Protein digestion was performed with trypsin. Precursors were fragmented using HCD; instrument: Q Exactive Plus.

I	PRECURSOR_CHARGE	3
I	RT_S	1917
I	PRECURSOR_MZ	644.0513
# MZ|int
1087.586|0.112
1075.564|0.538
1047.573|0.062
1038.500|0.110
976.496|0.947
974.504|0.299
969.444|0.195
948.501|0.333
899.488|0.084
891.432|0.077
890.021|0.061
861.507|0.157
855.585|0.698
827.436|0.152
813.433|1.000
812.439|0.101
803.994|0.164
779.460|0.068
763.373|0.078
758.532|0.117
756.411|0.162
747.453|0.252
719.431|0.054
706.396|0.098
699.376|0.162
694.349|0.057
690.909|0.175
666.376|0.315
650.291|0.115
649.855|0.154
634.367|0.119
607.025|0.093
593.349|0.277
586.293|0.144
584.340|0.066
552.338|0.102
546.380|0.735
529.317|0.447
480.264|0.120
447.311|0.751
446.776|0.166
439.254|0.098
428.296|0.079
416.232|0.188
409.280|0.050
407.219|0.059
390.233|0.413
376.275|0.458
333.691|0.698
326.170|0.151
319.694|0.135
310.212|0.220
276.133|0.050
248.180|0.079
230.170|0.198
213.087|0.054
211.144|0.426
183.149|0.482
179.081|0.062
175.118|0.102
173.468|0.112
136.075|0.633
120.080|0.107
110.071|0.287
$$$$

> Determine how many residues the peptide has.
Its length is 13 residues.

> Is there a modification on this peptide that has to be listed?
Affirmative: a TMT 6/10/11-plex tag on the N-terminus and a TMT 6/10/11-plex tag on K13.

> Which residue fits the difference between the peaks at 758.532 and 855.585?
Delta = 97.053; match: proline (P) (residue mass 97.053).

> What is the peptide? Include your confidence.
1. [TMT6plex]-SYIYGYVPIVVAK[TMT6plex] 99%

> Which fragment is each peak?
136.075 [imm. Y], 183.149 [int PI-CO], 211.144 [int PI], 230.170 [tag ion], 310.212 [int VPI], 376.275 [y1], 409.280 [int VPIV], 428.296 [y6²⁺], 447.311 [y2], 480.264 [b2], 546.380 [y3], 593.349 [b3], 756.411 [b4], 758.532 [y5], 813.433 [b5], 855.585 [y6], 948.501 [a6], 976.496 [b6], 1047.573 [a7], 1075.564 [b7]

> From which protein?
Putative GTPase-activating protein (CTHT_0070910, G0SFI1, Chaetomium thermophilum), residues 122 to 134.

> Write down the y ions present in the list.
y1, y2, y3, y5 and y6.

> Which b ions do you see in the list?
b2, b3, b4, b5, b6 and b7.

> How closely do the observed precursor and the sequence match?
Referenced to the computed m/z of 644.0533, the error is -3.1 ppm.